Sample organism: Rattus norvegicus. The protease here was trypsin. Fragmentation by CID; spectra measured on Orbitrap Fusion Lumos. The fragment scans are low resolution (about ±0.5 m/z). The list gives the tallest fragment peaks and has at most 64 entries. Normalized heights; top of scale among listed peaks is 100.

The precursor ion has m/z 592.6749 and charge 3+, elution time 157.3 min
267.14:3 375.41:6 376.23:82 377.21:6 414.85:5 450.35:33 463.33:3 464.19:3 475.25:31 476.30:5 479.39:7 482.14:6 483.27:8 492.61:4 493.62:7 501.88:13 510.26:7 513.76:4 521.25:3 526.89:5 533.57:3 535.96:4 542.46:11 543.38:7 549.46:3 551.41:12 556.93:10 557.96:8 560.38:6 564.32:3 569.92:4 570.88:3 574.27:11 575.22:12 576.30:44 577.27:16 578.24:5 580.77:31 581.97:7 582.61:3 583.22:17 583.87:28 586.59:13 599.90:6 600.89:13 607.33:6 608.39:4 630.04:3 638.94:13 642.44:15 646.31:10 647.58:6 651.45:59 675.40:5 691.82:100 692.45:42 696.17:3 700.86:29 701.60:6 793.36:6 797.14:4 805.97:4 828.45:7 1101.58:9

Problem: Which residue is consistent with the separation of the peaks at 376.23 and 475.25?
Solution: For a gap of 99.02, the match is valine (V), with residue mass 99.07.

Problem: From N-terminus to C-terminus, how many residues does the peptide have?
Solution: 12 residues in total.

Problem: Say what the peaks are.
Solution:
mz,ion
376.23,y1 +K[TMT6plex]
475.25,y2 +V
576.30,y3 +T
675.40,y4 +V
828.45,b5
450.35,b6^2+ +A
1101.58,b8 +SD
551.41,b8^2+
600.89,b9^2+ +V
651.45,b10^2+ +T
700.86,b11^2+ +V
542.46,b8-H2O^2+
642.44,b10-H2O^2+
691.82,b11-H2O^2+
377.21,y1 13C
476.30,y2 13C
577.27,y3 13C

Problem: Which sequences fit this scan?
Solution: [TMT6plex]-LDELQASDVTVK[TMT6plex], probability 99%

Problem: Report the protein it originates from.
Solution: Nucleoprotein TPR (Tpr, F1MA98), residues 166 to 177.

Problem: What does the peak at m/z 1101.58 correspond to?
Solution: m/z 1101.58, ion b8, the first 8 residues (LDELQASD), charge 1+.